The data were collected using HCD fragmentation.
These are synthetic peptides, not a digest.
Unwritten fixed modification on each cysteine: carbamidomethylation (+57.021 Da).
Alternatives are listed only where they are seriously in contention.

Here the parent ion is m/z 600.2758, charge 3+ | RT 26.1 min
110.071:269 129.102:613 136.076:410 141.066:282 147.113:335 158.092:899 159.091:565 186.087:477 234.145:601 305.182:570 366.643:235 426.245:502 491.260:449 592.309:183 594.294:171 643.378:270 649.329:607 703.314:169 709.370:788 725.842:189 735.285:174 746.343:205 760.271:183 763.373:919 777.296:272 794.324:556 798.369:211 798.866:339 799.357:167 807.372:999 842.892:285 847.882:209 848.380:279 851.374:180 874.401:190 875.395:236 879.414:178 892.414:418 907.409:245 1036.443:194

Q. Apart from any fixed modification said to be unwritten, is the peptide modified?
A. No, nothing to report.

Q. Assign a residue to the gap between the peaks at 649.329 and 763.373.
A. Observed difference: 114.044. Matching residue: asparagine (N). Residue mass: 114.043.

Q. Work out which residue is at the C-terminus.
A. K, lysine.

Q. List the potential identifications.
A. NAYRECLENGTWASK
Probability: 0.99

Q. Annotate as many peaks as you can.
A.
129.102	y1-18
136.076	Imm-Y
147.113	y1
158.092	a2
159.091	Imm-W
186.087	b2
234.145	y2
305.182	y3
491.260	y4
592.309	y5
649.329	y6
725.842	y12^2+
746.343	y7-17
763.373	y7
777.296	b6-17
794.324	b6
798.369	y13-18^2+
798.866	y13-17^2+
807.372	y13^2+
842.892	y14^2+
874.401	y8-18
875.395	y8-17
879.414	a7
892.414	y8
907.409	b7
1036.443	b8

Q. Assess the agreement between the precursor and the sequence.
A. theoretical_mz=600.2774; error=-2.7 ppm.